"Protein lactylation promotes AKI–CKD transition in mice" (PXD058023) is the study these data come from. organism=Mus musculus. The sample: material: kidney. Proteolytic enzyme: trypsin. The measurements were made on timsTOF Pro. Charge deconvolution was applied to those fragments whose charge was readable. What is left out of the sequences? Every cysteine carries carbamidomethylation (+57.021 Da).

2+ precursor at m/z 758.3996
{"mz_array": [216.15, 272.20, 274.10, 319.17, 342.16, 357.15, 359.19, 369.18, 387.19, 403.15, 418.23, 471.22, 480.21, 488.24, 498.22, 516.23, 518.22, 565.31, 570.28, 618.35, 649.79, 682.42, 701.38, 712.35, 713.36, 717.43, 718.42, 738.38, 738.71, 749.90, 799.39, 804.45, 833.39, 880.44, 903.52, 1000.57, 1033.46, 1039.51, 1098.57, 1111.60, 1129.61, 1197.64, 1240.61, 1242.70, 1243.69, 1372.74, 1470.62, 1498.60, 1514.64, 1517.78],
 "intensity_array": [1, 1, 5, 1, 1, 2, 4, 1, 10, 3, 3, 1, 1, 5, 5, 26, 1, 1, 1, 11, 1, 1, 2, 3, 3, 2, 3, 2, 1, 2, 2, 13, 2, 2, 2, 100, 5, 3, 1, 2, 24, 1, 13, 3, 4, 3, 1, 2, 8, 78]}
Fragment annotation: b3 = 274.10; y3 = 319.17; a4 = 359.19; b4-H2O = 369.18; b4 = 387.19; y4 = 418.23; a5 = 488.24; b5-H2O = 498.22; b5 = 516.23; y10++ = 565.31; y5 = 618.35; internal PVSVK(+72.02)V = 682.42; b7 = 712.35; y6 = 717.43; precursor-NH3++ = 749.90; b8 = 799.39; y7 = 804.45; b9-H2O = 880.44; y8 = 903.52; y9 = 1000.57; b10 = 1098.57; y10-H2O = 1111.60; y10 = 1129.61; b11 = 1197.64; y11 = 1242.70
Likeliest peptide: SGEIEPVSVK(+72.02)VGDK - favoured, 75%
Precursor neutral mass: 1514.785 Da